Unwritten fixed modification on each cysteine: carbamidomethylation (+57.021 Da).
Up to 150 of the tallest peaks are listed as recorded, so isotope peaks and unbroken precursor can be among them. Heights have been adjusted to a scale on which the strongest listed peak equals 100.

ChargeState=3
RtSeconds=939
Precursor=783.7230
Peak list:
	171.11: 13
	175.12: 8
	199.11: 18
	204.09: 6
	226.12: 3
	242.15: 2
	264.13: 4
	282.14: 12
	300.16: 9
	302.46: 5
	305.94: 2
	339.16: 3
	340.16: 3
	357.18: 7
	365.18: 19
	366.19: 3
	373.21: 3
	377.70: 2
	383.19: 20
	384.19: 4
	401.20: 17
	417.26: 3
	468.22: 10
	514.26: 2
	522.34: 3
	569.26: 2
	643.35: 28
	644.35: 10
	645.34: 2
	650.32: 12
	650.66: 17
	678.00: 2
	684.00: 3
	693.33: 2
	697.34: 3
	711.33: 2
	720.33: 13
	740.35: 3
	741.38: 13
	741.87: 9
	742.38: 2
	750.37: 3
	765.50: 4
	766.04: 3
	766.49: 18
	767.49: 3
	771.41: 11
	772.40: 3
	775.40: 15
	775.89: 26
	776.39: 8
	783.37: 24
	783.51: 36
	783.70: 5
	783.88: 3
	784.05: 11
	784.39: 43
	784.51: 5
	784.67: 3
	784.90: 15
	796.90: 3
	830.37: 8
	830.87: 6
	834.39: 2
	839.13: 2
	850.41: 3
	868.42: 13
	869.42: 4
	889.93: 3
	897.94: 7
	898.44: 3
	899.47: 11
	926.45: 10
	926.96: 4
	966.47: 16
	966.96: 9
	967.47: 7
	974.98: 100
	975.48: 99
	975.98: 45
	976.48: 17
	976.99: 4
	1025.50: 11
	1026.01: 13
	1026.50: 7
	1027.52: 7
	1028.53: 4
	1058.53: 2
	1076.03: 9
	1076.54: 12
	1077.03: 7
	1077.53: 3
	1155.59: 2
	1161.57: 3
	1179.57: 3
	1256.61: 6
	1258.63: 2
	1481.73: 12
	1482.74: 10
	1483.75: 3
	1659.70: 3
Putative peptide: TPTTPGGQQPQTQQQQPENKR (confidence 99%)
Mods: none; Elemental formula: C96H157N33O36; Monoisotopic mass: 2348.1469 Da; Mass error: +0.1 ppm; From protein: Serine/threonine-protein phosphatase (100118015, A0A7M7IWT6)
Interpreted peaks:
y1	175.12
y3	417.26
y5	643.35
y6	771.41
y7	899.47
y8	1027.52
y8(2+)	514.26
y9	1155.59
y12	1481.73
y12(2+)	741.38
y15(2+)	897.94
y16(2+)	926.45
y17(2+)	974.98
y18(2+)	1025.50
y18(3+)	684.00
y19(2+)	1076.03
b2	199.11
b3	300.16
b4	401.20
b8	740.35
b9	868.42
y13-17(2+)	796.90
y17-17(2+)	966.47
b3-18	282.14
b4-18	383.19
b9-18	850.41
a2	171.11
a4	373.21
QP internal	226.12
PGGQ internal	340.16
TTPG internal	357.18
PGGQQ internal	468.22
b4-18 13C	384.19
y12(2+) 13C	741.87
y12(2+) 13C2	742.38
b9 13C	869.42
y15(2+) 13C	898.44
y16(2+) 13C	926.96
y17-17(2+) 13C	966.96
y17-17(2+) 13C2	967.47
y17(2+) 13C	975.48
y17(2+) 13C2	975.98
y17(2+) 13C3	976.48
y18(2+) 13C	1026.01
y8 13C	1028.53
y12 13C	1482.74
y12 13C2	1483.75

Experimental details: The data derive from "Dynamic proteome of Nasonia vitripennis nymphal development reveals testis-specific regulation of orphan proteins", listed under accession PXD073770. The biological source of the sample is Nasonia vitripennis. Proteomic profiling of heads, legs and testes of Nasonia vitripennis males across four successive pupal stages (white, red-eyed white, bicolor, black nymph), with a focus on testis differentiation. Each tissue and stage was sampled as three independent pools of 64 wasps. Proteins were digested with trypsin. Data acquired on Q Exactive HF.